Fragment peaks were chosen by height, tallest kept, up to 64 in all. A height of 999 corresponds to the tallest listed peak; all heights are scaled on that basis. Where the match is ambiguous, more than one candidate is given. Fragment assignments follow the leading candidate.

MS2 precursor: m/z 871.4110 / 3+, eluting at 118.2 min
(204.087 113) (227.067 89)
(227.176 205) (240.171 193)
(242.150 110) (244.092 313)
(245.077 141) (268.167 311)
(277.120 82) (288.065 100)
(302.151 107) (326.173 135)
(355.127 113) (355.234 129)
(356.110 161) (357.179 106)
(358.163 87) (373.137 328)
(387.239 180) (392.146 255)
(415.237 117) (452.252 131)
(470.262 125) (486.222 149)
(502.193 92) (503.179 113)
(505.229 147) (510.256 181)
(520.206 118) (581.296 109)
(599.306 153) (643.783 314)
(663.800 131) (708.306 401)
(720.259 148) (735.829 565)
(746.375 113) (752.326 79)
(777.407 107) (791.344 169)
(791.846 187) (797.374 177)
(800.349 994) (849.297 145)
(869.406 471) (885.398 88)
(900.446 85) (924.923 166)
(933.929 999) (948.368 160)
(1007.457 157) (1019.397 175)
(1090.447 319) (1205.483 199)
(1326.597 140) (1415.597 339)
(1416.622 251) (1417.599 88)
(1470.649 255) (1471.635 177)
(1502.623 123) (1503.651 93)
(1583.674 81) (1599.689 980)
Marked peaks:
720.259  y3
849.297  y4
948.368  y5
1019.397  y6
1090.447  y7
1205.483  y8
1415.597  y10
708.306  y10++
1502.623  y11
1599.689  y12
800.349  y12++
885.398  y14++
933.929  y15++
1007.457  y16++
227.176  b2
355.234  b3
470.262  b4
599.306  b5
746.375  b6
900.446  b8
791.344  y12-H2O++
791.846  y12-NH3++
924.923  y15-H2O++
452.252  b4-H2O
581.296  b5-H2O
227.067  DE-H2O internal
242.150  LQ internal
244.092  QD internal
245.077  DE internal
268.167  PGI internal
277.120  EF internal
302.151  FPG internal
326.173  PLD internal
355.127  QDE-H2O internal
357.179  LQD internal
373.137  QDE internal
392.146  DEF internal
415.237  FPGI internal
486.222  LQDE internal
510.256  PSPLD internal
520.206  QDEF internal
Hits:
#1 LLQDEFPGIPSPLDAAVEC(+305.07)HR - fairly high, 85%
Modified residues: glutathionylation on C19 | Calculated monoisotopic mass: 2611.2047 Da | Precursor mass error: +2.5 ppm | Bond coverage: 16 of 20 | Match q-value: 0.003 | Protein: Hemopexin (HPX, P02790) | Protein's organism: Homo sapiens

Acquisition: The sample under study is from Homo sapiens. Experimental condition: method: label-free LC-MS/MS, Q Exactive HF-X. Protease used: trypsin. Note that fragmentation was by HCD.